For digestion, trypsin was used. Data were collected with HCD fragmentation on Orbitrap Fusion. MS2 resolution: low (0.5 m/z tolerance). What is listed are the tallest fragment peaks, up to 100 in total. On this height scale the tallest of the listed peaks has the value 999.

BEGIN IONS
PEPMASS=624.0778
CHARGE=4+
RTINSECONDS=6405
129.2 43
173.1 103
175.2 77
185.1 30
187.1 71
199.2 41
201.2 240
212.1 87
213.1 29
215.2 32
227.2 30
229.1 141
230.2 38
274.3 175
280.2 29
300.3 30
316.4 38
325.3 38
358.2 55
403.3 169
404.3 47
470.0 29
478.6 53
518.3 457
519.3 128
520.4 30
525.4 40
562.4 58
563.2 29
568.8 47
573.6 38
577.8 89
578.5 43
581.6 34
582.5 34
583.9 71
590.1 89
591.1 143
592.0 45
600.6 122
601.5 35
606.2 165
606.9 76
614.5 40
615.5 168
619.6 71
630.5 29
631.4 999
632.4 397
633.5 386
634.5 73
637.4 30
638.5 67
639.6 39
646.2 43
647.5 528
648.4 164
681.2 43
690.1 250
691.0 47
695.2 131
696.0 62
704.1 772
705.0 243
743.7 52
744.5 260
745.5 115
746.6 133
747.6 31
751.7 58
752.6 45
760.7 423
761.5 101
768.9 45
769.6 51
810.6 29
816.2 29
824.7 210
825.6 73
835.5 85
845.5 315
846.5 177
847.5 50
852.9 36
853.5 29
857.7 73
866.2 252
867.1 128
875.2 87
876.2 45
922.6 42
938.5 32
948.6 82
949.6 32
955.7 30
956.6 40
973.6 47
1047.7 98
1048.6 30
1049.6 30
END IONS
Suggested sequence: DLEKEQQHDGLLLQTILDEVR via the M+1 peak - weak, 60% or DLEKEQQ(+0.98)HDGLLLQTILDEVR - very weak, 20% or something else - very weak, 20%
Neutral mass: 2492.282 Da (M+1 peak)
Peak assignments (best match): 631.4: y_5 | 704.1: b_12++ | 647.5: b_11++ | 518.3: y_4 | 760.7: b_13++ | 632.4: y_5 13C | 845.5: y_7 | 744.5: y_6 | 866.2: b_15-H2O++ | 201.2: a_2 | 824.7: b_14++ | 846.5: y_7 13C | 274.3: y_2 | 403.3: y_3 | 591.1: b_10++ | 229.1: b_2 | 519.3: y_4 13C | 600.6: y_10++ | 745.5: y_6 13C | 875.2: b_15++ | 175.2: y_1 | 358.2: b_3 | 973.6: y_8 | 404.3: y_3 13C | 956.6: y_8-NH3